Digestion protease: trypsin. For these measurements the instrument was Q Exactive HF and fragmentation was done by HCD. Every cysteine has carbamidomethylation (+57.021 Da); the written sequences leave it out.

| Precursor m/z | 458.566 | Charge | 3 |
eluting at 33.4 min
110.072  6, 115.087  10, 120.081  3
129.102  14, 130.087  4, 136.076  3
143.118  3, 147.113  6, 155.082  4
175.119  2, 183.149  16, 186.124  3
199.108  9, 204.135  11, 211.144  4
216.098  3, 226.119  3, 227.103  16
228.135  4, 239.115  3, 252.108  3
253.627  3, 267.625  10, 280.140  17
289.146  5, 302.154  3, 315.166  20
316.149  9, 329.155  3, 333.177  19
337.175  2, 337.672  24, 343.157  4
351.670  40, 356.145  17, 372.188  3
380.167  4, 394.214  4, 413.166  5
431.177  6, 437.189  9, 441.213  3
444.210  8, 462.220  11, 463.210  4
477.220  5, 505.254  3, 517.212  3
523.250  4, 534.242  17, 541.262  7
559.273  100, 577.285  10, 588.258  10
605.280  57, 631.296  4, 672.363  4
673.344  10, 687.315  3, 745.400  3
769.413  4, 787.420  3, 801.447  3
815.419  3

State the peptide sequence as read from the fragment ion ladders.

Precursor at m/z 458.566 and 3+, hence neutral mass 1372.676 Da.

Reading the y ions from the C-terminus, with water plus a proton (19.018) as the start:
y1 147.113: +128.095 = K
y2 204.135: +57.022 = G
y3 333.177: +129.042 = E
y4 462.220: +129.043 = E
y5 559.273: +97.053 = P
y6 672.363: +113.090 = L/I
y7 769.413: +97.050 = P
Delta (MH+ - last y): 604.27 = residues not identified by this step

We read the b series from the N-terminus, starting from a proton (1.007):
b 380.167: +379.160 = residues not identified by this step
b 437.189: +57.022 = G
b 534.242: +97.053 = P
b 605.280: +71.038 = A
b 815.419: +210.139 = possibly L/I + P (order not shown)

Result: [379.160 Da]GPAPLPEEGK, incomplete where a mass is shown. Read L as L or I.

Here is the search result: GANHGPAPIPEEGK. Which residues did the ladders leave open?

The gap of 379.160 is GANH, calculated 379.160.
Its calculated mass is 1372.674 Da, and the precursor gives 1372.676.

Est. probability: 99%
Fragment ions: 147.113 = y1; 204.135 = y2; 333.177 = y3; 462.220 = y4; 559.273 = y5; 280.140 = y5^2+; 672.363 = y6; 769.413 = y7; 380.167 = b4; 437.189 = b5; 534.242 = b6; 267.625 = b6^2+; 605.280 = b7; 351.670 = b8^2+; 815.419 = b9; 129.102 = y1-18; 130.087 = y1-17; 186.124 = y2-18; 315.166 = y3-18; 316.149 = y3-17; 444.210 = y4-18; 541.262 = y5-18; 517.212 = b6-17; 588.258 = b7-17; 343.157 = b8-17^2+; 577.285 = a7; 787.420 = a9; 155.082 = GP internal; 183.149 = PI-28 internal; 199.108 = PE-28 internal; 211.144 = PI internal; 226.119 = GPA internal; 227.103 = PE internal; 252.108 = NH internal; 356.145 = PEE internal; 413.166 = PEEG internal; 110.072 = immonium H